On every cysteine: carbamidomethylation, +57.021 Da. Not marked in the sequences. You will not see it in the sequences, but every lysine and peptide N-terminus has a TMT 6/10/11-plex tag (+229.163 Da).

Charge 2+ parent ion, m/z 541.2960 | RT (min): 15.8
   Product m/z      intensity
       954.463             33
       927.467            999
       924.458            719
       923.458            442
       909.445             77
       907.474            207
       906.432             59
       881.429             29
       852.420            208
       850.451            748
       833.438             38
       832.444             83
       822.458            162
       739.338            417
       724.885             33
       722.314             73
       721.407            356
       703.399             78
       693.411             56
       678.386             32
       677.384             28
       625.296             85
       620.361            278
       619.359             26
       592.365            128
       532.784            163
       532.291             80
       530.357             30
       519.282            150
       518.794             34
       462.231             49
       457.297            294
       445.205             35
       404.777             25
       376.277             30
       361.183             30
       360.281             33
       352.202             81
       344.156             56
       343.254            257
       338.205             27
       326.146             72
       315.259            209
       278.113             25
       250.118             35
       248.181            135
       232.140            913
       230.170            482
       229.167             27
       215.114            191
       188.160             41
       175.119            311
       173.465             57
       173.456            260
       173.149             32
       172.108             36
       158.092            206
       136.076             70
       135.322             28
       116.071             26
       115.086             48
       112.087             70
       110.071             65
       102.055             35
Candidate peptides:
#1 INYTEGR [0.99]
Formula: C44[13C]4H77N12[15N]O15; Theoretical neutral mass: 1080.5767 Da; Matched intensity: 61%; Neutral mass: 1080.577 Da; Order not shown by the fragments: none
Fragment annotation:
232.14,y2
850.45,b5
230.17,whole tag
739.34,y6
721.41,b4
175.12,y1
457.30,b2
620.36,b3
343.25,b1
315.26,a1
907.47,b6
158.09,y1-NH3
215.11,y2-NH3
532.78,p-NH3 2+
822.46,a5
592.37,a3
625.30,y5
832.44,b5-H2O
532.29,p-H2O 2+
703.40,b4-H2O
722.31,y6-NH3
112.09,immonium R-NH3
136.08,immonium Y
693.41,a4
344.16,y3-NH3
462.23,y4
445.21,y4-NH3
102.06,immonium E
250.12,internal NY-CO
361.18,y3
278.11,internal NY

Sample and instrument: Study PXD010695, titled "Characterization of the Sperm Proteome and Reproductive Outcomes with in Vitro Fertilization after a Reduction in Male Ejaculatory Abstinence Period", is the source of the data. The sample was taken from Homo sapiens. Recorded for this sample: material: sperm from semen; clinical group: normal. The proteins underwent trypsin digestion. Note that the data were acquired on Orbitrap Fusion with HCD fragmentation.